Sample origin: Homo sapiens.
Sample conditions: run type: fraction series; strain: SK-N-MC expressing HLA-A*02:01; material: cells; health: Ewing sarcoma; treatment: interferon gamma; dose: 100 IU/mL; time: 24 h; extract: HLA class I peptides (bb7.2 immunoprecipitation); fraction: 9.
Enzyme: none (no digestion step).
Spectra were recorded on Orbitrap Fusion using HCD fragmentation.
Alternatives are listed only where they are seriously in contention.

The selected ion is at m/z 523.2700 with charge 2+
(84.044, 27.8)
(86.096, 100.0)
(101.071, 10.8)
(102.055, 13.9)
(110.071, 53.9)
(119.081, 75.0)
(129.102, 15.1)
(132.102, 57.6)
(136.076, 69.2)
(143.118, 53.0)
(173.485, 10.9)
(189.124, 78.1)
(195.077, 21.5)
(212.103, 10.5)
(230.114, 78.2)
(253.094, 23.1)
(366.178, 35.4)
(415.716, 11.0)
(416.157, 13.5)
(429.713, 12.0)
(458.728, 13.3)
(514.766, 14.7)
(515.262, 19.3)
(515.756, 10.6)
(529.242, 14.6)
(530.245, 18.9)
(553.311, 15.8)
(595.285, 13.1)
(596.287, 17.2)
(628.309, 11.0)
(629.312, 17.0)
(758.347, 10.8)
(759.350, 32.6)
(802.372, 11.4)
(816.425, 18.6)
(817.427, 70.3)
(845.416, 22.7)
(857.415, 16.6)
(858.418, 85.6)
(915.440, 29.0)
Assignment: TQIDHYVGI [99%]
Mods: none; Elemental formula: C47H72N12O15; Monoisotopic mass: 1044.5240 Da; Precursor error: +1.4 ppm; Share of listed intensity explained: 51%; Backbone bonds with an ion: 5 of 8; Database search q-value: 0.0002; Source protein: Reticulon-3 (RTN3, O95197); Location: 999-1007; Protein's organism: Homo sapiens; Measured neutral mass: 1044.525 Da
Annotated peaks: 132.102 (y1) | 189.124 (y2) | 816.425 (y7) | 230.114 (b2) | 595.285 (b5) | 758.347 (b6) | 857.415 (b7) | 212.103 (b2-H2O) | 253.094 (DH internal) | 366.178 (IDH internal) | 416.157 (DHY internal) | 529.242 (IDHY internal) | 84.044 (imm Q-NH3) | 86.096 (imm L/I) | 101.071 (imm Q) | 110.071 (imm H) | 136.076 (imm Y)